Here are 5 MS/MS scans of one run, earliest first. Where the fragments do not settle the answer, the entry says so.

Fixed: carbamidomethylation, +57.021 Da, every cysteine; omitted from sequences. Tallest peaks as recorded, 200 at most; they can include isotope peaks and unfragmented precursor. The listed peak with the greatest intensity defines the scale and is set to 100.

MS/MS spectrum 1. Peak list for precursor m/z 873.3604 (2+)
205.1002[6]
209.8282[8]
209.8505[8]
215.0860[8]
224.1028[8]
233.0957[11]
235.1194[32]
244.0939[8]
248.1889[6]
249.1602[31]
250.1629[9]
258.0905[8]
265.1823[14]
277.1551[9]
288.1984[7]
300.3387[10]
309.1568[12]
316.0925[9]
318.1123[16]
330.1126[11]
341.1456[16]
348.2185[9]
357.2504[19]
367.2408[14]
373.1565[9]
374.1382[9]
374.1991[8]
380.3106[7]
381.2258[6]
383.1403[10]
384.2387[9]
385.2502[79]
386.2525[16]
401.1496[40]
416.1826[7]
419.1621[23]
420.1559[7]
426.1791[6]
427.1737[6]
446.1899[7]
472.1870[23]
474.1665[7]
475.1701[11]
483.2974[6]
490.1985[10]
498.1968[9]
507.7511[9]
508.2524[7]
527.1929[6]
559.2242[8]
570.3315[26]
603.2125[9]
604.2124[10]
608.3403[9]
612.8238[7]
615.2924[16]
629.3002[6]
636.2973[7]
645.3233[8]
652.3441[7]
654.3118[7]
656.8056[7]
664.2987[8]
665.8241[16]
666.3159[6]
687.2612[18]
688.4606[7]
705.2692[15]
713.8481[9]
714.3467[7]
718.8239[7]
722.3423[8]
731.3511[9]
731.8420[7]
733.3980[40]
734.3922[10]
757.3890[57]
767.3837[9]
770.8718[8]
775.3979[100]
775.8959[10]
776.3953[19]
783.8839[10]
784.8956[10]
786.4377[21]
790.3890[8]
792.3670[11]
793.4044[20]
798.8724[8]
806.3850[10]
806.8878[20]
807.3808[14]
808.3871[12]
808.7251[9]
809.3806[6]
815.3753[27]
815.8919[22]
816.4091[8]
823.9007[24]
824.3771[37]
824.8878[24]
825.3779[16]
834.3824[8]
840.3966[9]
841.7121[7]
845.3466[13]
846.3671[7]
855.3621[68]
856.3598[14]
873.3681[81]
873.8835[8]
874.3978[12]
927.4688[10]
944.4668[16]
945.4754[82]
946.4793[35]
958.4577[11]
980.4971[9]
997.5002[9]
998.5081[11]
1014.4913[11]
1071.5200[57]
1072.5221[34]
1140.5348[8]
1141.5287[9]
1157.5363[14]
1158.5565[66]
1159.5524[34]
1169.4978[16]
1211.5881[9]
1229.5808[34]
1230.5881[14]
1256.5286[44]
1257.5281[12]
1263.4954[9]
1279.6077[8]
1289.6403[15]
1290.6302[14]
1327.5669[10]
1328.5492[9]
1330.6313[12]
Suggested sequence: ADMTASGS[+79.9663]PDYGQPHK[+4.0251] [99%]
Error: -0.2 ppm | Neutral mass: 1744.706 Da
Fragment ions: y2 288.20 | y3 385.25 | y5 570.33 | y6 733.40 | y8 945.48 | y10 1169.50 | y11 1256.53 | y12 1327.57 | b3 318.11 | b4 419.16 | b5 490.20 | y3-H2O 367.24 | y8-H2O 927.47 | y9-H3PO4 1014.49 | y9-H3PO4 2+ 507.75 | y10-H3PO4 1071.52 | y11-H3PO4 1158.56 | y12-H3PO4 1229.58 | y12-H3PO4 2+ 615.29 | y13-H3PO4 1330.63 | y13-H3PO4 2+ 665.82 | b4-H2O 401.15 | b5-H2O 472.19 | b6-H2O 559.22 | b13-H3PO4 1263.50 | parent-H3PO4 2+ 824.38 | parent 2+ 873.37 | MT-CO internal 205.10 | MT-H2O internal 215.09 | MT internal 233.10 | PH internal 235.12 | y3 13C 386.25 | y9-H3PO4 2+ 13C 508.25 | y8 13C 946.48 | y10-H3PO4 13C 1072.52 | y11-H3PO4 13C 1159.55 | y12-H3PO4 13C 1230.59 | y11 13C 1257.53

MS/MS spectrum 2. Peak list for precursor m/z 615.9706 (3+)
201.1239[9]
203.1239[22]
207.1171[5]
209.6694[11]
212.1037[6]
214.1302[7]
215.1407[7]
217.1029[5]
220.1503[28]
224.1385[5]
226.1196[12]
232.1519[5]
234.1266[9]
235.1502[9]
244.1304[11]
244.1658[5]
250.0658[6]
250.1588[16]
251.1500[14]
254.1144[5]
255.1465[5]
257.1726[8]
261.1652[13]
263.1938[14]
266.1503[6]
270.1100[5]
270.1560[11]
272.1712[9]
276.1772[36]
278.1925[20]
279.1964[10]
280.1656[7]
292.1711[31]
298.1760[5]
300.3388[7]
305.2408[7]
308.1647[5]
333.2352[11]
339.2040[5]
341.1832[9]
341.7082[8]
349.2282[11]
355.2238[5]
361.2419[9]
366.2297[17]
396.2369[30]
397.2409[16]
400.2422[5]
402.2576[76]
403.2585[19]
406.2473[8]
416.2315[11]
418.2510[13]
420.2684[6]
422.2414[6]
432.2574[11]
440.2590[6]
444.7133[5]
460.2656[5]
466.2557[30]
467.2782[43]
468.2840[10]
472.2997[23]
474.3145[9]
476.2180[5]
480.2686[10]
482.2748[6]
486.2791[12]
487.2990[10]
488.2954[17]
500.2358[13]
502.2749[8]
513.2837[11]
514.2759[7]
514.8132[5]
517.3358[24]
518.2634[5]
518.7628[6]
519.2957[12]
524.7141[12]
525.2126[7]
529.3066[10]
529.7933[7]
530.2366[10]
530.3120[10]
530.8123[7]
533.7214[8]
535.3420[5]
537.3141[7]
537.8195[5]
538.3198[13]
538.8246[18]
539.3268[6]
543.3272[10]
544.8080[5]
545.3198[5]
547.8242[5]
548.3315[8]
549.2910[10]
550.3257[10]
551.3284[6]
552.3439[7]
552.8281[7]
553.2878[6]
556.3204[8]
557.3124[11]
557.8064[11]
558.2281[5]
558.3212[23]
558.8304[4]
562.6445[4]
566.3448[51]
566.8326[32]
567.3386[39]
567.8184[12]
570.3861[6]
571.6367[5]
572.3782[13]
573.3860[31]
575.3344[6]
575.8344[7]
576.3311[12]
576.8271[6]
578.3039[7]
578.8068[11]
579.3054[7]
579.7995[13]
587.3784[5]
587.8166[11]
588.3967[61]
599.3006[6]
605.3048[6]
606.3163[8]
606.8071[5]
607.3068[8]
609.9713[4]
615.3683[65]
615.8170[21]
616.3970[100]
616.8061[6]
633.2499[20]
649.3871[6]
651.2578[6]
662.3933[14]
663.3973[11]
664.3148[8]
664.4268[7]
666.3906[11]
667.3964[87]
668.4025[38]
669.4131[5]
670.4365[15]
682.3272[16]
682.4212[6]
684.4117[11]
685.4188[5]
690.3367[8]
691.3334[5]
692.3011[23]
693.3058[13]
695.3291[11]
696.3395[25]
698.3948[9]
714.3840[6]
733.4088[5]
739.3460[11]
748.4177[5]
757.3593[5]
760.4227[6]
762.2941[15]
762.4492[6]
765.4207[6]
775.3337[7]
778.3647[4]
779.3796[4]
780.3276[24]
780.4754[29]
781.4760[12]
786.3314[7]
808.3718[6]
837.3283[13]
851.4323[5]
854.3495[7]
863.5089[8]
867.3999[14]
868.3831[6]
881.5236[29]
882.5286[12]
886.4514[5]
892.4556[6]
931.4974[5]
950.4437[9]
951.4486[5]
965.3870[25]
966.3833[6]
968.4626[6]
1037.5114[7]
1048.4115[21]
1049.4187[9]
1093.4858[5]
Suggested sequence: R[+6.0201]SS[+79.9663]FSEGQTLTVTSGAK[+4.0251] [65%]; or R[+6.0201]S[+79.9663]SFSEGQTLTVTSGAK[+4.0251] [30%]
Too few site-determining ions to place the modification firmly.
Neutral mass: 1844.890 Da
Fragment ions (first sequence): y4 366.23 | y5 467.28 | y6 566.34 | y7 667.40 | y8 780.48 | y9 881.52 | b2 250.16 | b5 651.26 | b7 837.33 | b8 965.39 | b9 2+ 533.72 | y6-H2O 548.33 | y7-H2O 649.39 | y9-H2O 863.51 | y9-H2O 2+ 432.26 | b2-H2O 232.15 | b4-H3PO4 466.26 | b5-H3PO4 553.29 | b5-H2O 633.25 | b6-H3PO4 682.33 | b6-H2O 762.29 | b7-H3PO4 739.35 | b8-H3PO4 867.40 | b9-H3PO4 968.46 | b9-H2O 1048.41 | b9-H2O 2+ 524.71 | parent-H2O 3+ 609.97 | y5 13C 468.28 | b9-H2O 2+ 13C 525.21 | y7 13C 668.40 | y8 13C 781.48 | y9 13C 882.53 | b8 13C 966.38 | b9-H2O 13C 1049.42

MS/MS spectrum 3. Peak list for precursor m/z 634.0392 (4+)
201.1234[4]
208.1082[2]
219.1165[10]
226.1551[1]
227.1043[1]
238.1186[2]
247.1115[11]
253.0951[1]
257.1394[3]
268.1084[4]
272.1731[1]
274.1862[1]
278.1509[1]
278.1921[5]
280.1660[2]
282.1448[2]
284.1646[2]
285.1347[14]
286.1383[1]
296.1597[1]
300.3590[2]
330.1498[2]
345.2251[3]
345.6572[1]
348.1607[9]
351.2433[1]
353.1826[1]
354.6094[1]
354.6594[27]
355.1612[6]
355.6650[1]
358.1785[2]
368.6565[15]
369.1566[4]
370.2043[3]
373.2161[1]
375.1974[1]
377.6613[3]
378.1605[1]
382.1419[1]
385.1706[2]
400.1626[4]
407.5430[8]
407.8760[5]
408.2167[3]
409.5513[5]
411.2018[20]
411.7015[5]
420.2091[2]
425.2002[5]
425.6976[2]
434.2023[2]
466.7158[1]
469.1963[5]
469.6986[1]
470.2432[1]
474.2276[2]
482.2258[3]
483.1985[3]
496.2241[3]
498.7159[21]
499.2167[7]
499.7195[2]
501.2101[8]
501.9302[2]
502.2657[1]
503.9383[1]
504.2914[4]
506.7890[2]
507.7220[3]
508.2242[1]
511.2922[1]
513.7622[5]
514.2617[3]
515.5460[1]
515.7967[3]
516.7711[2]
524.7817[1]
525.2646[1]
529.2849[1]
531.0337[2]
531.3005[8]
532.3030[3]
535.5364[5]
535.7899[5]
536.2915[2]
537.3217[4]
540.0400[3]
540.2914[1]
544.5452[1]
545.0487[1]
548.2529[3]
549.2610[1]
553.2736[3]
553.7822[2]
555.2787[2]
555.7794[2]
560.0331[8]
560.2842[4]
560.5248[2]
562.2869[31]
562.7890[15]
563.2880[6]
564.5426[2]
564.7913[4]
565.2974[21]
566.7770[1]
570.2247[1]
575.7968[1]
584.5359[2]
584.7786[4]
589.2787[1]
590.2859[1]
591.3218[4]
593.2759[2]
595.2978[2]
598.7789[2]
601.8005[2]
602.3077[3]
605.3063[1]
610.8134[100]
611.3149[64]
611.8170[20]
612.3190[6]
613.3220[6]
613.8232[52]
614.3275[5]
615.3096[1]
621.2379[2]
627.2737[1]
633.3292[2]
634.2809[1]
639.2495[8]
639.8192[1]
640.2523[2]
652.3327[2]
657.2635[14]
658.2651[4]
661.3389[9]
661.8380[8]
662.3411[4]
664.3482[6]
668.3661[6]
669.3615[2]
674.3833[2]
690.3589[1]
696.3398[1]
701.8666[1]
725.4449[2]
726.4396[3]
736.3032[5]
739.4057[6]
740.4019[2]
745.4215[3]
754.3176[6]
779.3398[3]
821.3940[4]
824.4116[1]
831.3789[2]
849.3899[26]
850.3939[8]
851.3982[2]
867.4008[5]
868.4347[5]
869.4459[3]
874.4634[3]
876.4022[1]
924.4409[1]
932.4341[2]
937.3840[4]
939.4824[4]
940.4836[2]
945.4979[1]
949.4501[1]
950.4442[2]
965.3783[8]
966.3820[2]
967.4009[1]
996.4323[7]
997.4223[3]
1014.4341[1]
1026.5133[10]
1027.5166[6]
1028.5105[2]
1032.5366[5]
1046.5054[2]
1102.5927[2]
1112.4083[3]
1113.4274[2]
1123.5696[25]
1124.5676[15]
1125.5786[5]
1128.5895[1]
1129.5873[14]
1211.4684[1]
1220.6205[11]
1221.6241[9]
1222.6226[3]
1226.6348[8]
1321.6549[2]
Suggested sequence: FHDTSS[+79.9663]PLM[+15.9949]VTPPSAEAHWAVR selected as M+1 [70%]; or FHDTS[+79.9663]SPLM[+15.9949]VTPPSAEAHWAVR selected as M+1 [20%]
Too few site-determining ions to place the modification firmly.
Neutral mass: 2532.128 Da (M+1 peak)
Fragment ions (first sequence): y2 274.19 | y3 345.23 | y4 531.30 | y5 668.37 | y6 739.41 | y6 2+ 370.20 | y7 868.43 | y8 939.48 | y8 2+ 470.24 | y9 1026.51 | y9 2+ 513.76 | y10 1123.57 | y10 2+ 562.29 | y10 3+ 375.20 | y11 1220.62 | y11 2+ 610.81 | y11 3+ 407.54 | y12 1321.65 | y12 2+ 661.34 | b2 285.13 | b3 400.16 | b4 501.21 | b8 965.38 | b8 2+ 483.20 | b9 1112.41 | b10 1211.47 | y10-H2O 2+ 553.27 | y11-H2O 2+ 601.80 | y11-NH3 2+ 602.31 | y12-H2O 2+ 652.33 | y13-H2O 2+ 701.87 | b5-H2O 570.22 | b6-H3PO4 657.26 | b7-H3PO4 754.32 | b7-H3PO4 2+ 377.66 | b8-H3PO4 867.40 | b8-H3PO4 2+ 434.20 | b9-H3PO4 1014.43 | b9-H3PO4 2+ 507.72 | a2 257.14 | a8 937.38 | VT internal 201.12 | M[+15.9949]V-CO internal 219.12 | M[+15.9949]V internal 247.11 | HD internal 253.10 | TPP-H2O internal 278.15 | PPS internal 282.14 | TPP internal 296.16 | M[+15.9949]VT-H2O internal 330.15 | M[+15.9949]VT internal 348.16 | PPSA internal 353.18 | PLM[+15.9949] internal 358.18 | PSAE internal 385.17 | PPSAE internal 482.23 | b2 13C 286.14 | b7-H3PO4 2+ 13C 378.16 | y11 3+ 13C 407.88 | b9-H3PO4 2+ 13C 508.22 | y9 2+ 13C 514.26 | y4 13C 532.30 | y10 2+ 13C 562.79 | y10 2+ 13C2 563.29 | y11 2+ 13C 611.31 | y11 2+ 13C2 611.82 | y11 2+ 13C3 612.32 | b6-H3PO4 13C 658.27 | y12 2+ 13C 661.84 | y12 2+ 13C2 662.34 | y7 13C 869.45 | y8 13C 940.48 | b8 13C 966.38 | y9 13C 1027.52 | y10 13C 1124.57 | y10 13C2 1125.58 | y11 13C 1221.62 | y11 13C2 1222.62

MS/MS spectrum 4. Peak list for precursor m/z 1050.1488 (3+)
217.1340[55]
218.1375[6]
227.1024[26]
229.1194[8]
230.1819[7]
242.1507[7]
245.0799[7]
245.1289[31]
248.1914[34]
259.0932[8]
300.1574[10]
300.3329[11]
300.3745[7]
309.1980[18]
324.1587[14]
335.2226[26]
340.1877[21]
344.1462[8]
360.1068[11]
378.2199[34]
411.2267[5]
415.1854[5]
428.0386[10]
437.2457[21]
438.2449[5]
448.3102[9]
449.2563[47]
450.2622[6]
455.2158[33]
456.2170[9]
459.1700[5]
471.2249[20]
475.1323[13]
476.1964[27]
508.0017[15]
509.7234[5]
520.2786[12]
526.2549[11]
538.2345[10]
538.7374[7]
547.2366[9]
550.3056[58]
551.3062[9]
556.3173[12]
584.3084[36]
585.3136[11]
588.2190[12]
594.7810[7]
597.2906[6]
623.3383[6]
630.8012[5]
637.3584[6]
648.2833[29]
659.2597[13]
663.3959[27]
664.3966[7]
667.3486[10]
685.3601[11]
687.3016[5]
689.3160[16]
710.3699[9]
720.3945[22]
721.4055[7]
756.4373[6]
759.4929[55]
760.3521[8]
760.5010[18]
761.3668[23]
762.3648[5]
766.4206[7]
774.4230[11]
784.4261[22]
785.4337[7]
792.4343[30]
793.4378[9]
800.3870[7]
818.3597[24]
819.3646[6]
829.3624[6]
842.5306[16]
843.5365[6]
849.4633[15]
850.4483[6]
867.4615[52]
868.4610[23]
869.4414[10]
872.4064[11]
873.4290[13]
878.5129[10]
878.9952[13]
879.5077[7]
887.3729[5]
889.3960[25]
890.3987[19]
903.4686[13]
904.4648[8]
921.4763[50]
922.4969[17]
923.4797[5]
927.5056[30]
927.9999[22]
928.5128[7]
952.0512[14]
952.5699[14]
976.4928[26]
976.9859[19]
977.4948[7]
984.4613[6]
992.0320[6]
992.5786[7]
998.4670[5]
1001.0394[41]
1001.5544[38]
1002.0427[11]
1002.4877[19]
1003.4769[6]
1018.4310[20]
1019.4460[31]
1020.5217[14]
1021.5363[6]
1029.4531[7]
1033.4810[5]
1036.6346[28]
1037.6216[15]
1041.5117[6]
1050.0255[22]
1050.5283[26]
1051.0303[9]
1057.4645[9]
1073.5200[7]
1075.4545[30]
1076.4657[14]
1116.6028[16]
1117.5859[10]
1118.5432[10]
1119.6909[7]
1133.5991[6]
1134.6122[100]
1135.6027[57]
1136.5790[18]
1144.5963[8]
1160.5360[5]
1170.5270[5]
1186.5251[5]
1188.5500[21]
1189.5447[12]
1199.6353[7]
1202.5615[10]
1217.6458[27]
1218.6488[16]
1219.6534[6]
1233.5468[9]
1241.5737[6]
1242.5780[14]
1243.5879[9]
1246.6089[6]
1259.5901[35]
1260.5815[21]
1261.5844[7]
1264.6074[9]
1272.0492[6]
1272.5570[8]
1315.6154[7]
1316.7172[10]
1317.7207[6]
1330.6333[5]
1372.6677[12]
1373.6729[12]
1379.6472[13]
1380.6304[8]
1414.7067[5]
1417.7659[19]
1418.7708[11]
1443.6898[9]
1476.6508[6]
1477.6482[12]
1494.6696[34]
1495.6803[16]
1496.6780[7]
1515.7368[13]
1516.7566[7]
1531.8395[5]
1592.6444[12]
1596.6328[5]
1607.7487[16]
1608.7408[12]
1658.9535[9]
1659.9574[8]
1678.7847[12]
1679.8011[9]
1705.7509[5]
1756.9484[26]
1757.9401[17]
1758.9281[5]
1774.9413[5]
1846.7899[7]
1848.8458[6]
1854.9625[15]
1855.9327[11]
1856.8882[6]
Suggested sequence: AIPELDAYEAEGLALDDEDVEELTAS[+79.9663]QR[+6.0201] [99%]
Error: +4.1 ppm | Neutral mass: 3147.425 Da
Fragment ions: y2 309.20 | y3 476.20 | y4 547.24 | y5 648.28 | y6 761.37 | y8 1019.45 | y10 1233.55 | y13 1592.64 | y14 1705.75 | b4 411.23 | b7 710.37 | b8 873.43 | b9 1002.49 | b10 1073.52 | b11 1202.56 | b12 1259.59 | b13 1372.67 | b14 1443.69 | y3-H3PO4 378.22 | y3-NH3 459.17 | y4-H3PO4 449.26 | y5-H3PO4 550.31 | y6-H3PO4 663.40 | y7-H3PO4 792.43 | y7-H2O 872.41 | y8-H3PO4 921.48 | y11-H3PO4 1264.61 | y12-H3PO4 1379.65 | y13-H3PO4 1494.67 | y14-H3PO4 1607.75 | y15-H3PO4 1678.78 | y18-H2O 2+ 1029.45 | b9-H2O 984.46 | b12-H2O 1241.57 | GLA internal 242.15 | LDA internal 300.16 | IPE internal 340.19 | LDD internal 344.15 | DDE internal 360.11 | ALDD internal 415.19 | PELD internal 455.22 | DDED internal 475.13 | PELDA internal 526.25 | PELDAY internal 689.32 | y4-H3PO4 13C 450.26 | PELD internal 13C 456.22 | y5-H3PO4 13C 551.31 | y6-H3PO4 13C 664.40 | y6 13C 762.36 | y7-H3PO4 13C 793.44 | b13 13C 1373.67 | y13-H3PO4 13C 1495.68 | y13-H3PO4 13C2 1496.68 | y14-H3PO4 13C 1608.74 | y15-H3PO4 13C 1679.80

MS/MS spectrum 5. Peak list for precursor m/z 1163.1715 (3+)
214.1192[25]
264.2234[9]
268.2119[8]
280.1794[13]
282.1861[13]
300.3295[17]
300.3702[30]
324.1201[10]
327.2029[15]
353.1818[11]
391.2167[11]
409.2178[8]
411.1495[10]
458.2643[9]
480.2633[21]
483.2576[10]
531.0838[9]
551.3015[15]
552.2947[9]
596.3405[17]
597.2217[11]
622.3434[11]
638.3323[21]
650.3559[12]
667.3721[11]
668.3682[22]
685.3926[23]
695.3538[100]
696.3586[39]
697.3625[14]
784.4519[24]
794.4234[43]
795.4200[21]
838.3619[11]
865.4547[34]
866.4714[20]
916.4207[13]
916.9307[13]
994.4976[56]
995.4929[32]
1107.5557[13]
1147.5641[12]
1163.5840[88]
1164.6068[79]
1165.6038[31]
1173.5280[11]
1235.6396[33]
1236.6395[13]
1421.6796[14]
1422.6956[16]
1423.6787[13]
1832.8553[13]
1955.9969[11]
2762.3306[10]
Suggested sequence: NVLSSLAVYAEDS[+79.9663]EPES[+79.9663]DGEAGIEAVGSAAEEK[+4.0251] [75%]; or NVLSSLAVY[+79.9663]AEDSEPES[+79.9663]DGEAGIEAVGSAAEEK[+4.0251] [20%]
Too few site-determining ions to place the modification firmly.
Neutral mass: 3486.493 Da
Fragment ions (first sequence): y2 280.18 | y3 409.22 | y4 480.26 | y5 551.30 | y6 638.33 | y7 695.35 | y8 794.42 | y9 865.45 | y10 994.50 | y13 1235.64 | y15 1421.68 | b2 214.12 | b3 327.20 | b7 685.39 | b8 784.45 | y3-H2O 391.22 | y12-NH3 1147.56 | y19-H3PO4 2+ 916.42 | b5-H2O 483.26 | b6-H2O 596.34 | b7-H2O 667.37 | b7-NH3 668.37 | y7 13C 696.36 | y7 13C2 697.36 | y8 13C 795.42 | y10 13C 995.49 | y13 13C 1236.64

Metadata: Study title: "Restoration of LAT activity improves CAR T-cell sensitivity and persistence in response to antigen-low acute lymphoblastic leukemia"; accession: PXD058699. In terms of species, the sample is from Homo sapiens. Experimental condition: strain: Jurkat (CD22BBz CAR clone) co-incubated with NALM6; material: cells; time: 15 min co-incubation; extract: phosphopeptides (TiO2 and Fe-NTA enrichment); fraction: high pH fraction 11. The digest was prepared with trypsin. Acquisition details: instrument Q Exactive HF-X, fragmentation HCD.